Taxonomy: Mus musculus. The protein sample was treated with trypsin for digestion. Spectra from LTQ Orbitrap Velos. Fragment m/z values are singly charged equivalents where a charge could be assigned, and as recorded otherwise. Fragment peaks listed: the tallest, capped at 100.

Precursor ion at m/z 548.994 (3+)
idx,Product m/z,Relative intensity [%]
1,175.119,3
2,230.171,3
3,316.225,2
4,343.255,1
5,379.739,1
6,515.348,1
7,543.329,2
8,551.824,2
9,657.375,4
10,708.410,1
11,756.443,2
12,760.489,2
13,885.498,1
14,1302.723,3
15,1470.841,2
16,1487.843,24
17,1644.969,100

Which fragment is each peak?
y1 175.119, cleaved tag 230.171, y3++ 316.225, b1 343.255, b3 543.329, y7++ 551.824, b4 657.375, b5 756.443, y4 760.489, b6 885.498, y9 1302.723, b9 1470.841, p 1644.969

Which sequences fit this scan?
* [+229.1629]-IAENVEEVK[+229.1629]R, confident

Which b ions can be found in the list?
b1, b3, b4, b5, b6 and b9.

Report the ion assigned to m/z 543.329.
m/z 543.329 represents b3, namely the first 3 residues (IAE), charge 1+.

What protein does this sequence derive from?
Syntaxin-1A (Stx1a, O35526), residues 47 to 56.